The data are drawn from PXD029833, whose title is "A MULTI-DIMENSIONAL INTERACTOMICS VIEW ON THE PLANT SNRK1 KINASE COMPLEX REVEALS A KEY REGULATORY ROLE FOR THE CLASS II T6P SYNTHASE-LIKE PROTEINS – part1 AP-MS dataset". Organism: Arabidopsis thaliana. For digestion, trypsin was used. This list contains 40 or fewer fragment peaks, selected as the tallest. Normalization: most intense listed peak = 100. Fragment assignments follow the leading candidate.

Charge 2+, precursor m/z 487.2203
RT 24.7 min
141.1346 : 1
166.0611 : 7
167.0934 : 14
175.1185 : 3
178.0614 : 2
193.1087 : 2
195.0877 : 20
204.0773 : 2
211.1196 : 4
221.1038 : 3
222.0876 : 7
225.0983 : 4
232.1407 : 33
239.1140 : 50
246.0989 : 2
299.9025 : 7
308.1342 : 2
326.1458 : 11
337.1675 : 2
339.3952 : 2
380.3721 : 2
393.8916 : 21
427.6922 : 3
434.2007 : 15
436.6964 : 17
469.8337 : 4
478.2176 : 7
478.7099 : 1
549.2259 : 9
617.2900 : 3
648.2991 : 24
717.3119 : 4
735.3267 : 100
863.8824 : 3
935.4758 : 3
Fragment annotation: y1 +R 175.1185 | y2 +G 232.1407 | y4 +SD 434.2007 | y5 +D 549.2259 | y6 +V 648.2991 | y7 +S 735.3267 | y8(2+) +H 436.6964 | b2 +TH 239.1140 | b3 +S 326.1458 | y7-18 717.3119 | y8-18(2+) 427.6922 | b2-18 221.1038 | b3-18 308.1342 | a2 211.1196 | precursor-18(2+) 478.2176 | precursor-17(2+) 478.7099 | internal-HS 225.0983
Match: THSVDSDGR, probability 99%
Mods: none | Formula: C37H60N14O17 | Precursor mass error: -0.0 ppm | Matched intensity: 74%